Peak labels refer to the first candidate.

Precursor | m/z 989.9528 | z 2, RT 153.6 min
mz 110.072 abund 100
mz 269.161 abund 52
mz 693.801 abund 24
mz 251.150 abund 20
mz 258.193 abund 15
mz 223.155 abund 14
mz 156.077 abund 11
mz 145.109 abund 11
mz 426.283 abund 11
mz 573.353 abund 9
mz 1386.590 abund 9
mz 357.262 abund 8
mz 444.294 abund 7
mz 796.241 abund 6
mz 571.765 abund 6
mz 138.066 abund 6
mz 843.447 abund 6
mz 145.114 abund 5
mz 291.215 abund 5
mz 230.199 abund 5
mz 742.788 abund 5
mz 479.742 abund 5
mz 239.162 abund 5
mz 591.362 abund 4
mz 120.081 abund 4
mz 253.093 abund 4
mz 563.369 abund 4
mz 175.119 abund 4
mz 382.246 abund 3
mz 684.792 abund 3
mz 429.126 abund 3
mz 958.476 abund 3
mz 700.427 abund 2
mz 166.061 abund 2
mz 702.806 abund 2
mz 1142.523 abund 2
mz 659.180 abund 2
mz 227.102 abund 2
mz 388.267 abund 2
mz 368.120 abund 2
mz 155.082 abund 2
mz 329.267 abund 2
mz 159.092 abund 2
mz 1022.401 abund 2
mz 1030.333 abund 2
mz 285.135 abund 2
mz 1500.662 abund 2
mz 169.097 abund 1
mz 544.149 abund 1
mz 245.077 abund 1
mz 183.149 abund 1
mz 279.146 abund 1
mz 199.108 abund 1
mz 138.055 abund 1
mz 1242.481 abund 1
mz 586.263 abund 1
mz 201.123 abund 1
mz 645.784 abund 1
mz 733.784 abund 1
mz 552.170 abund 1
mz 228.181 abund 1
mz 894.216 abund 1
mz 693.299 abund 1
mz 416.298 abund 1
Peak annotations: 269.161 is y2 +HI, 382.246 is y3 +L, 258.193 is b1 +(+144.10)-L, 357.262 is b2 +V, 444.294 is b3 +S, 591.362 is b4 +F, 843.447 is b6 +HD, 958.476 is b7 +D, 479.742 is b7²⁺, 742.788 is b11²⁺, 251.150 is y2-H2O, 645.784 is y11-H3PO4²⁺, 426.283 is b3-H2O, 573.353 is b4-H2O, 1142.523 is b9-H3PO4, 571.765 is b9-H3PO4²⁺, 1386.590 is b11-H3PO4, 693.801 is b11-H3PO4²⁺, 733.784 is b11-H2O²⁺, 230.199 is a1, 329.267 is a2, 416.298 is a3, 563.369 is a4, 245.077 is internal DE, 253.093 is internal HD, 285.135 is internal FH, 368.120 is internal HDD, 110.072 is imm. H, 120.081 is imm. F, 145.109 is whole tag
Matches:
  (+144.10)-LVSFHDDS(+79.97)DEDLLHI (99%)
Modifications: an iTRAQ 4-plex tag on the N-terminus and phosphorylation on S8
Chemical formula: C81[13C]3H128N20[15N]O32P
Precursor mass error: +3.4 ppm
Explained intensity: 77%
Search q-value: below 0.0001
From protein: Cation-independent mannose-6-phosphate receptor (Igf2r, Q07113)
Residues: 2469-2483
Organism: Mus musculus
Measured neutral mass: 1977.891 Da
Stretches of unproven order: H5-D6, S8-D11, H14-I15

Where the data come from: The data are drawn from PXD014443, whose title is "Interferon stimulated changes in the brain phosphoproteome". The biological source of the sample is Mus musculus. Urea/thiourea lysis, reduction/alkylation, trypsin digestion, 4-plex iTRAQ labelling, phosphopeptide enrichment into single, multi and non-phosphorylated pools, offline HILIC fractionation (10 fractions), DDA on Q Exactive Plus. Conditions of this sample: material: primary astrocytes; extract: singly phosphorylated peptides; fraction: 2. Digestion was done with trypsin.